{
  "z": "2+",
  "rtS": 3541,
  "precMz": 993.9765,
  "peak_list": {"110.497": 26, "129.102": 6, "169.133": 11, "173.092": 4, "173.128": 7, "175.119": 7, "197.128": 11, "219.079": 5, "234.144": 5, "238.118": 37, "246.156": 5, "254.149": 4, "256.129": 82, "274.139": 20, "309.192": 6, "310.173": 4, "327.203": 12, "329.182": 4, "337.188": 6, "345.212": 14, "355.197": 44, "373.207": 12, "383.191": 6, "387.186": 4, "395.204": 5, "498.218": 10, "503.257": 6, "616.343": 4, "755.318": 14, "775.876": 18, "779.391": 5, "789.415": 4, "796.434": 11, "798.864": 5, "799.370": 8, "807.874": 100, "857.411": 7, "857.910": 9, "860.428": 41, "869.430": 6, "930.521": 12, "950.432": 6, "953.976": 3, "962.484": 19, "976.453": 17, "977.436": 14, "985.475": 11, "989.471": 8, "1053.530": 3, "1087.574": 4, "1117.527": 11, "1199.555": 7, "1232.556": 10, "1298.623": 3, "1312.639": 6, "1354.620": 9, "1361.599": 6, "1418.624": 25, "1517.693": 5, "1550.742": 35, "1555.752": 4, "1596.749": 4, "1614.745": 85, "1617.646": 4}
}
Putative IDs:
#1 ATTVPVGEDQEPM[Oxidation]LEQAR (confidence 0.99)
Modifications: oxidation on M13
Formula: C82H135N23O32S
Calculated mass: 1985.9364 Da
Share of listed intensity explained: 70%
Bonds covered: 14 of 17
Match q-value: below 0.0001
Order not shown by the fragments: A1-T2, P12-M13, E15-Q16
Assignments:
  175.119 y1
  246.156 y2
  503.257 y4
  616.343 y5
  860.428 y7
  989.471 y8
  1117.527 y9
  1232.556 y10
  1361.599 y11
  1418.624 y12
  1517.693 y13
  1614.745 y14
  807.874 y14^2+
  857.411 y15^2+
  173.092 b2
  274.139 b3
  373.207 b4
  796.434 y7-64
  1053.530 y9-64
  1354.620 y12-64
  1550.742 y14-64
  775.876 y14-64^2+
  798.864 y14-18^2+
  256.129 b3-18
  355.197 b4-18
  345.212 a4
  169.133 int. VP-28
  197.128 int. VP
  254.149 int. PVG
  383.191 int. PVGE
  498.218 int. PVGED
  799.370 y14-18^2+ 13C
  857.910 y15^2+ 13C

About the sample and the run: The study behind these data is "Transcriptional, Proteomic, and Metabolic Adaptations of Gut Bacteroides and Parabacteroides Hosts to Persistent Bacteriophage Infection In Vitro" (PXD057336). The digest was prepared with trypsin. Instrument used: Orbitrap Exploris 480. Fragmentation used: HCD.